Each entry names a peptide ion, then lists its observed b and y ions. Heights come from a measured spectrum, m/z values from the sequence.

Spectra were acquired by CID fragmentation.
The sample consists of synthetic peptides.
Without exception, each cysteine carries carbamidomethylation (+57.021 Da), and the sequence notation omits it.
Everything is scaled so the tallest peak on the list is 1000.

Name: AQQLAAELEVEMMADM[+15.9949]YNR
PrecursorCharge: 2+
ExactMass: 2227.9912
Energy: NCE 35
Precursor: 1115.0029
mz 328.162 | intensity 88 | annotation b3,
mz 441.246 | intensity 41 | annotation b4,
mz 452.225 | intensity 275 | annotation y3,
mz 512.283 | intensity 106 | annotation b5,
mz 583.320 | intensity 207 | annotation b6,
mz 588.728 | intensity 10 | annotation y9(2+),
mz 599.261 | intensity 292 | annotation y4,
mz 638.262 | intensity 15 | annotation y10(2+),
mz 712.362 | intensity 209 | annotation b7,
mz 714.288 | intensity 580 | annotation y5,
mz 759.325 | intensity 7 | annotation y12(2+),
mz 785.325 | intensity 770 | annotation y6,
mz 823.847 | intensity 47 | annotation y13(2+),
mz 825.446 | intensity 360 | annotation b8,
mz 859.365 | intensity 56 | annotation y14(2+),
mz 894.884 | intensity 27 | annotation y15(2+),
mz 916.365 | intensity 657 | annotation y7,
mz 951.426 | intensity 34 | annotation y16(2+),
mz 954.489 | intensity 424 | annotation b9,
mz 1015.455 | intensity 71 | annotation y17(2+),
mz 1047.406 | intensity 625 | annotation y8,
mz 1053.557 | intensity 735 | annotation b10,
mz 1079.484 | intensity 119 | annotation y18(2+),
mz 1176.448 | intensity 1000 | annotation y9,
mz 1182.600 | intensity 422 | annotation b11,
mz 1275.517 | intensity 570 | annotation y10,
mz 1313.641 | intensity 357 | annotation b12,
mz 1404.559 | intensity 502 | annotation y11,
mz 1444.681 | intensity 476 | annotation b13,
mz 1515.718 | intensity 363 | annotation b14,
mz 1517.643 | intensity 472 | annotation y12,
mz 1630.745 | intensity 114 | annotation b15,
mz 1646.686 | intensity 367 | annotation y13,
mz 1717.723 | intensity 308 | annotation y14,
mz 1777.781 | intensity 125 | annotation b16,
mz 1788.760 | intensity 129 | annotation y15,
mz 1901.844 | intensity 23 | annotation y16,
mz 1940.844 | intensity 179 | annotation b17

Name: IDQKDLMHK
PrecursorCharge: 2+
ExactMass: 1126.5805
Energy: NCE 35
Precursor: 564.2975
mz 229.118 | intensity 95 | annotation b2,
mz 243.140 | intensity 4 | annotation b4(2+),
mz 264.652 | intensity 3 | annotation y4(2+),
mz 284.172 | intensity 146 | annotation y2,
mz 322.165 | intensity 10 | annotation y5(2+),
mz 357.177 | intensity 148 | annotation b3,
mz 357.195 | intensity 148 | annotation b6(2+),
mz 386.213 | intensity 48 | annotation y6(2+),
mz 415.212 | intensity 134 | annotation y3,
mz 450.242 | intensity 1000 | annotation y7(2+),
mz 485.272 | intensity 76 | annotation b4,
mz 491.245 | intensity 282 | annotation b8(2+),
mz 507.755 | intensity 804 | annotation y8(2+),
mz 528.296 | intensity 477 | annotation y4,
mz 600.299 | intensity 314 | annotation b5,
mz 643.323 | intensity 610 | annotation y5,
mz 713.383 | intensity 118 | annotation b6,
mz 771.418 | intensity 408 | annotation y6,
mz 844.423 | intensity 289 | annotation b7,
mz 899.477 | intensity 121 | annotation y7,
mz 981.482 | intensity 494 | annotation b8,
mz 1014.504 | intensity 65 | annotation y8

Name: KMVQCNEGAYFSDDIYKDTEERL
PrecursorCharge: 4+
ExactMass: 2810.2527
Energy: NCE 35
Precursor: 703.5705
mz 209.126 | intensity 2 | annotation y3(2+),
mz 244.138 | intensity 9 | annotation b4(2+),
mz 260.143 | intensity 14 | annotation b2,
mz 288.203 | intensity 10 | annotation y2,
mz 297.491 | intensity 5 | annotation y7(3+),
mz 324.154 | intensity 15 | annotation b5(2+),
mz 324.172 | intensity 15 | annotation y5(2+),
mz 359.211 | intensity 34 | annotation b3,
mz 381.175 | intensity 6 | annotation b6(2+),
mz 389.540 | intensity 19 | annotation y9(3+),
mz 417.246 | intensity 42 | annotation y3,
mz 427.882 | intensity 12 | annotation y10(3+),
mz 445.697 | intensity 126 | annotation b7(2+),
mz 445.733 | intensity 126 | annotation y7(2+),
mz 474.207 | intensity 81 | annotation b8(2+),
mz 487.270 | intensity 62 | annotation b4,
mz 495.235 | intensity 15 | annotation y12(3+),
mz 509.726 | intensity 169 | annotation b9(2+),
mz 527.264 | intensity 33 | annotation y8(2+),
mz 544.258 | intensity 133 | annotation y13(3+),
mz 546.288 | intensity 30 | annotation y4,
mz 583.806 | intensity 77 | annotation y9(2+),
mz 591.258 | intensity 285 | annotation b10(2+),
mz 598.612 | intensity 417 | annotation y14(3+),
mz 622.292 | intensity 101 | annotation y15(3+),
mz 641.299 | intensity 134 | annotation y16(3+),
mz 641.320 | intensity 134 | annotation y10(2+),
mz 647.300 | intensity 107 | annotation b5,
mz 647.336 | intensity 107 | annotation y5,
mz 664.792 | intensity 208 | annotation b11(2+),
mz 684.313 | intensity 60 | annotation y17(3+),
mz 698.833 | intensity 6 | annotation y11(2+),
mz 722.315 | intensity 5 | annotation b18(3+),
mz 722.327 | intensity 5 | annotation y18(3+),
mz 742.349 | intensity 270 | annotation y12(2+),
mz 755.998 | intensity 44 | annotation b19(3+),
mz 761.343 | intensity 9 | annotation b6,
mz 762.363 | intensity 65 | annotation y6,
mz 775.671 | intensity 55 | annotation y19(3+),
mz 799.012 | intensity 16 | annotation b20(3+),
mz 815.883 | intensity 1000 | annotation y13(2+),
mz 818.357 | intensity 90 | annotation y20(3+),
mz 823.335 | intensity 25 | annotation b14(2+),
mz 851.380 | intensity 14 | annotation y21(3+),
mz 890.386 | intensity 130 | annotation b7,
mz 890.458 | intensity 130 | annotation y7,
mz 895.060 | intensity 33 | annotation y22(3+),
mz 897.415 | intensity 791 | annotation y14(2+),
mz 932.934 | intensity 162 | annotation y15(2+),
mz 947.407 | intensity 99 | annotation b8,
mz 961.408 | intensity 307 | annotation b16(2+),
mz 961.444 | intensity 307 | annotation y16(2+),
mz 1018.444 | intensity 160 | annotation b9,
mz 1025.456 | intensity 8 | annotation b17(2+),
mz 1053.521 | intensity 29 | annotation y8,
mz 1082.969 | intensity 28 | annotation b18(2+),
mz 1082.987 | intensity 28 | annotation y18(2+),
mz 1133.493 | intensity 5 | annotation b19(2+),
mz 1166.605 | intensity 4 | annotation y9,
mz 1181.508 | intensity 24 | annotation b10,
mz 1276.566 | intensity 3 | annotation y21(2+)

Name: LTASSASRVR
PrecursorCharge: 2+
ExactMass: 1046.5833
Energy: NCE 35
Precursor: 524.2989
mz 175.119 | intensity 518 | annotation y1,
mz 215.139 | intensity 140 | annotation b2,
mz 274.187 | intensity 147 | annotation y2,
mz 286.176 | intensity 50 | annotation b3,
mz 294.682 | intensity 34 | annotation y5(2+),
mz 338.198 | intensity 117 | annotation y6(2+),
mz 373.208 | intensity 330 | annotation b4,
mz 381.714 | intensity 148 | annotation y7(2+),
mz 387.709 | intensity 56 | annotation b8(2+),
mz 417.233 | intensity 464 | annotation y8(2+),
mz 430.288 | intensity 159 | annotation y3,
mz 437.243 | intensity 135 | annotation b9(2+),
mz 460.240 | intensity 219 | annotation b5,
mz 467.757 | intensity 656 | annotation y9(2+),
mz 517.320 | intensity 1000 | annotation y4,
mz 531.277 | intensity 86 | annotation b6,
mz 588.358 | intensity 190 | annotation y5,
mz 618.309 | intensity 397 | annotation b7,
mz 675.390 | intensity 189 | annotation y6,
mz 762.422 | intensity 179 | annotation y7,
mz 774.410 | intensity 315 | annotation b8,
mz 833.459 | intensity 165 | annotation y8,
mz 873.479 | intensity 758 | annotation b9,
mz 934.506 | intensity 48 | annotation y9

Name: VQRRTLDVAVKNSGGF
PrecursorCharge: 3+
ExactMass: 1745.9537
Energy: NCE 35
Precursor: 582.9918
mz 166.086 | intensity 18 | annotation y1,
mz 223.108 | intensity 38 | annotation y2,
mz 228.134 | intensity 11 | annotation b2,
mz 270.672 | intensity 23 | annotation b4(2+),
mz 280.129 | intensity 25 | annotation y3,
mz 305.153 | intensity 6 | annotation y6(2+),
mz 321.196 | intensity 32 | annotation b5(2+),
mz 354.687 | intensity 10 | annotation y7(2+),
mz 367.161 | intensity 22 | annotation y4,
mz 377.738 | intensity 46 | annotation b6(2+),
mz 384.235 | intensity 18 | annotation b3,
mz 390.206 | intensity 15 | annotation y8(2+),
mz 435.251 | intensity 1000 | annotation b7(2+),
mz 481.204 | intensity 56 | annotation y5,
mz 484.785 | intensity 105 | annotation b8(2+),
mz 497.254 | intensity 80 | annotation y10(2+),
mz 520.304 | intensity 255 | annotation b9(2+),
mz 540.336 | intensity 36 | annotation b4,
mz 569.838 | intensity 239 | annotation b10(2+),
mz 604.320 | intensity 21 | annotation y12(2+),
mz 609.299 | intensity 85 | annotation y6,
mz 633.886 | intensity 405 | annotation b11(2+),
mz 641.384 | intensity 21 | annotation b5,
mz 682.370 | intensity 116 | annotation y13(2+),
mz 690.907 | intensity 204 | annotation b12(2+),
mz 708.367 | intensity 90 | annotation y7,
mz 734.423 | intensity 109 | annotation b13(2+),
mz 754.468 | intensity 83 | annotation b6,
mz 760.421 | intensity 35 | annotation y14(2+),
mz 762.934 | intensity 90 | annotation b14(2+),
mz 779.405 | intensity 68 | annotation y8,
mz 824.450 | intensity 10 | annotation y15(2+),
mz 869.495 | intensity 21 | annotation b7,
mz 878.473 | intensity 292 | annotation y9,
mz 968.564 | intensity 5 | annotation b8,
mz 993.500 | intensity 9 | annotation y10,
mz 1039.601 | intensity 3 | annotation b9,
mz 1106.584 | intensity 3 | annotation y11,
mz 1138.669 | intensity 2 | annotation b10,
mz 1207.632 | intensity 4 | annotation y12

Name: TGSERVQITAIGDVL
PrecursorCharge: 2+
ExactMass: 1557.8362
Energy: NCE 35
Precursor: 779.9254
mz 231.170 | intensity 9 | annotation y2,
mz 346.197 | intensity 9 | annotation y3,
mz 375.151 | intensity 2 | annotation b4,
mz 403.219 | intensity 72 | annotation y4,
mz 486.759 | intensity 10 | annotation b9(2+),
mz 516.303 | intensity 113 | annotation y5,
mz 522.278 | intensity 111 | annotation b10(2+),
mz 531.252 | intensity 25 | annotation b5,
mz 578.820 | intensity 226 | annotation b11(2+),
mz 587.340 | intensity 84 | annotation y6,
mz 607.330 | intensity 31 | annotation b12(2+),
mz 630.321 | intensity 78 | annotation b6,
mz 664.844 | intensity 923 | annotation b13(2+),
mz 688.388 | intensity 188 | annotation y7,
mz 714.378 | intensity 1000 | annotation b14(2+),
mz 729.402 | intensity 3 | annotation y14(2+),
mz 758.379 | intensity 122 | annotation b7,
mz 801.472 | intensity 45 | annotation y8,
mz 871.463 | intensity 321 | annotation b8,
mz 929.530 | intensity 37 | annotation y9,
mz 972.511 | intensity 157 | annotation b9,
mz 1028.599 | intensity 17 | annotation y10,
mz 1043.548 | intensity 264 | annotation b10,
mz 1156.632 | intensity 516 | annotation b11,
mz 1184.700 | intensity 8 | annotation y11,
mz 1213.654 | intensity 35 | annotation b12,
mz 1328.680 | intensity 57 | annotation b13,
mz 1400.774 | intensity 1 | annotation y13,
mz 1427.749 | intensity 2 | annotation b14

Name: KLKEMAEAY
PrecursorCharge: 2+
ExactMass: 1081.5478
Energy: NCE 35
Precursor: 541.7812
mz 182.081 | intensity 302 | annotation y1,
mz 242.186 | intensity 78 | annotation b2,
mz 250.166 | intensity 1 | annotation b4(2+),
mz 253.118 | intensity 342 | annotation y2,
mz 315.686 | intensity 4 | annotation b5(2+),
mz 351.204 | intensity 52 | annotation b6(2+),
mz 370.281 | intensity 76 | annotation b3,
mz 382.161 | intensity 29 | annotation y3,
mz 415.726 | intensity 86 | annotation b7(2+),
mz 421.192 | intensity 4 | annotation y7(2+),
mz 451.244 | intensity 1000 | annotation b8(2+),
mz 453.198 | intensity 47 | annotation y4,
mz 499.324 | intensity 54 | annotation b4,
mz 584.238 | intensity 46 | annotation y5,
mz 630.364 | intensity 121 | annotation b5,
mz 701.401 | intensity 252 | annotation b6,
mz 713.281 | intensity 31 | annotation y6,
mz 830.444 | intensity 571 | annotation b7,
mz 841.376 | intensity 161 | annotation y7,
mz 901.481 | intensity 421 | annotation b8,
mz 954.460 | intensity 247 | annotation y8

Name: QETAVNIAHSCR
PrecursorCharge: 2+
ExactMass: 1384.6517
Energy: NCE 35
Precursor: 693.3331
mz 258.108 | intensity 123 | annotation b2,
mz 335.150 | intensity 67 | annotation y2,
mz 359.156 | intensity 94 | annotation b3,
mz 372.185 | intensity 458 | annotation y6(2+),
mz 422.182 | intensity 446 | annotation y3,
mz 429.206 | intensity 62 | annotation y7(2+),
mz 430.193 | intensity 25 | annotation b4,
mz 478.740 | intensity 40 | annotation y8(2+),
mz 514.259 | intensity 102 | annotation y9(2+),
mz 526.262 | intensity 54 | annotation b10(2+),
mz 529.262 | intensity 106 | annotation b5,
mz 559.241 | intensity 628 | annotation y4,
mz 564.783 | intensity 671 | annotation y10(2+),
mz 606.277 | intensity 136 | annotation b11(2+),
mz 629.304 | intensity 1000 | annotation y11(2+),
mz 630.278 | intensity 816 | annotation y5,
mz 743.362 | intensity 177 | annotation y6,
mz 756.389 | intensity 115 | annotation b7,
mz 827.426 | intensity 95 | annotation b8,
mz 857.405 | intensity 534 | annotation y7,
mz 956.473 | intensity 123 | annotation y8,
mz 964.485 | intensity 149 | annotation b9,
mz 1027.510 | intensity 81 | annotation y9,
mz 1051.517 | intensity 29 | annotation b10,
mz 1128.558 | intensity 192 | annotation y10,
mz 1211.547 | intensity 53 | annotation b11,
mz 1257.600 | intensity 266 | annotation y11

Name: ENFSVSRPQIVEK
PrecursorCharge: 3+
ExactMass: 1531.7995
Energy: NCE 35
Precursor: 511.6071
mz 147.113 | intensity 1 | annotation y1,
mz 188.116 | intensity 1 | annotation y3(2+),
mz 244.093 | intensity 13 | annotation b2,
mz 276.155 | intensity 4 | annotation y2,
mz 308.687 | intensity 1 | annotation y5(2+),
mz 357.213 | intensity 17 | annotation y6(2+),
mz 375.224 | intensity 4 | annotation y3,
mz 391.161 | intensity 8 | annotation b3,
mz 410.701 | intensity 6 | annotation b7(2+),
mz 435.264 | intensity 74 | annotation y7(2+),
mz 459.227 | intensity 5 | annotation b8(2+),
mz 478.193 | intensity 6 | annotation b4,
mz 478.780 | intensity 1000 | annotation y8(2+),
mz 488.308 | intensity 7 | annotation y4,
mz 523.257 | intensity 4 | annotation b9(2+),
mz 528.314 | intensity 156 | annotation y9(2+),
mz 571.830 | intensity 297 | annotation y10(2+),
mz 577.262 | intensity 4 | annotation b5,
mz 579.799 | intensity 7 | annotation b10(2+),
mz 616.366 | intensity 20 | annotation y5,
mz 629.333 | intensity 4 | annotation b11(2+),
mz 645.364 | intensity 129 | annotation y11(2+),
mz 664.294 | intensity 4 | annotation b6,
mz 702.386 | intensity 5 | annotation y12(2+),
mz 713.419 | intensity 47 | annotation y6,
mz 820.395 | intensity 1 | annotation b7,
mz 869.520 | intensity 1 | annotation y7,
mz 917.448 | intensity 1 | annotation b8,
mz 1158.590 | intensity 1 | annotation b10